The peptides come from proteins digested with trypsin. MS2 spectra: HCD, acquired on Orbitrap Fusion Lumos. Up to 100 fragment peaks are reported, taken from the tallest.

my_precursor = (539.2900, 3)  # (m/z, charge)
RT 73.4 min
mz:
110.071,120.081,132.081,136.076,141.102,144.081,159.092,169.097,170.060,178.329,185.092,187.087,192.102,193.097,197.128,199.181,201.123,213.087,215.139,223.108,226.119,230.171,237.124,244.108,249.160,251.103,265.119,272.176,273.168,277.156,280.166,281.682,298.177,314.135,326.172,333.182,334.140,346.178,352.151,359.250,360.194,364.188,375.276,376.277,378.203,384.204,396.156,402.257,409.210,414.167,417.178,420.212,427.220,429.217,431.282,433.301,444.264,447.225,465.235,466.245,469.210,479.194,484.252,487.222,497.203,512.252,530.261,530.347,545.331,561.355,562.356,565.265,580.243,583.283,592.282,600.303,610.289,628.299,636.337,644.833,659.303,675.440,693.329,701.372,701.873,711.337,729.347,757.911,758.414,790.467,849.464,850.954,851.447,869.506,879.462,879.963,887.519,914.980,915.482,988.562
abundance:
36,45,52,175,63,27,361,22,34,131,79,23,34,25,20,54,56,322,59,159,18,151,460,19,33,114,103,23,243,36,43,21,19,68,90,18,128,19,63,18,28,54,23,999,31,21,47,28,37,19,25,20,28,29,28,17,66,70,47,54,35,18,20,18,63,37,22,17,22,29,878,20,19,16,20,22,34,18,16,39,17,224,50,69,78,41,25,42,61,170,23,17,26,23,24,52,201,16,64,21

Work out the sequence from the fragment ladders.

The neutral mass calculated from the precursor m/z 539.2900 and charge 3+ is 1614.848 Da.

The y ladder begins at 19.018 (water plus a proton) and is read from the C-terminus:
y1 376.277: +357.259 = K(+229.16)
y2 562.356: +186.079 = W
y3 675.440: +113.084 = L/I
y4 790.467: +115.027 = D
y5 887.519: +97.052 = P
y6 988.562: +101.043 = T
From the end of the y ladder to the whole peptide (MH+): 627.29 = an open gap

b series | from N-terminus | start H+ (1.007):
b2 265.119: +264.112 = a mass that would fit T + Y
b3 352.151: +87.032 = S
b5 628.299: +276.148 = a mass that would fit L/I + Y
b6 729.347: +101.048 = T

The steps fix [264.112 Da]S[276.148 Da]TPDLWK(+229.16), where a mass stands for residues that they leave open. L stands for leucine or isoleucine, which have the same mass.

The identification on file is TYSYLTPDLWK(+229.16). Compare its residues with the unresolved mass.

264.112 Da is TY, whose residues add up to 264.111.
276.148 Da is YL, whose residues add up to 276.147.
The whole peptide comes to 1614.850 Da, against 1614.848 measured.

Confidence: 99%
Peak identities: 376.28 y1 +K(+229.16), 562.36 y2 +W, 281.68 y2^2+, 675.44 y3 +L, 790.47 y4 +D, 887.52 y5 +P, 444.26 y5^2+, 988.56 y6 +T, 757.91 y10^2+, 265.12 b2 +TY, 352.15 b3 +S, 628.30 b5 +YL, 729.35 b6 +T, 359.25 y1-NH3, 545.33 y2-NH3, 273.17 y2-NH3^2+, 869.51 y5-H2O, 334.14 b3-H2O, 497.20 b4-H2O, 610.29 b5-H2O, 711.34 b6-H2O, 237.12 a2, 600.30 a5, 185.09 int(PD-CO), 197.13 int(LT-H2O), 213.09 int(PD), 215.14 int(LT), 223.11 int(YS-CO), 249.16 int(YL-CO), 251.10 int(YS), 277.16 int(YL), 314.14 int(TPD), 326.17 int(PDL), 346.18 int(SYL-H2O), 360.19 int(YLT-H2O), 364.19 int(SYL), 378.20 int(YLT), 396.16 int(YSY-H2O), 414.17 int(YSY), 427.22 int(LTPD), 465.24 int(SYLT), 512.25 int(PDLW), 136.08 imm(Y), 159.09 imm(W), 230.17 cleaved tag, 758.41 y10^2+ iso1